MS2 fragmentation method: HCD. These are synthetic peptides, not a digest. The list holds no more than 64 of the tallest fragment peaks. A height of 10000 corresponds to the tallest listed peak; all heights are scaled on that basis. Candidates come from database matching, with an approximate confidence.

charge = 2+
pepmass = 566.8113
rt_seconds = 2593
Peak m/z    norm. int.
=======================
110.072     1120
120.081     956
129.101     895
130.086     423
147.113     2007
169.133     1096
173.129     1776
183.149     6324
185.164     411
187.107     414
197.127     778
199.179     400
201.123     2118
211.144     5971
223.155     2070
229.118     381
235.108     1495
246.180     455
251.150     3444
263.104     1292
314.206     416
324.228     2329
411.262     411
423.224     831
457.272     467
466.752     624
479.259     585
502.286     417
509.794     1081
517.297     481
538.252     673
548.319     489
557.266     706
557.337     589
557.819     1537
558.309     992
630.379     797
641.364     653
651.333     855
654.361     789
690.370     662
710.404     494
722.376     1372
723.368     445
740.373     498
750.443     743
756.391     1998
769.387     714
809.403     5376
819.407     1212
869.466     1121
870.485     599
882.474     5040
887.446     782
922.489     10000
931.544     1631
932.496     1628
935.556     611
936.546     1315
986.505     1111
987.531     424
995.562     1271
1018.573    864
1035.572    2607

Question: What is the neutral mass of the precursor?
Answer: 1131.608 Da, which is the difference m/z − 1.00728 multiplied by 2.

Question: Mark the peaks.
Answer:
y1 147.113
y3 423.224
y4 538.252
y5 651.333
y6 722.376
y7 809.403
y8 922.489
y9 1035.572
b2 211.144
b3 324.228
b4 411.262
b7 710.404
y1-H2O 129.101
y1-NH3 130.086
a2 183.149
prec-NH3++ 558.309
LS-CO internal 173.129
LS internal 201.123
LD internal 229.118
DF-CO internal 235.108
DF internal 263.104
LLS internal 314.206
Imm-F 120.081

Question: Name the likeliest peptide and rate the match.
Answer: PLLSALDFEK (high, 90%)

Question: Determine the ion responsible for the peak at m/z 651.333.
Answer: Peak at m/z 651.333, assigned y5: the last 5 residues (LDFEK), charge 1+.

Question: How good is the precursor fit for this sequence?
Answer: The computed m/z is 566.8161; the error is therefore -8.4 ppm.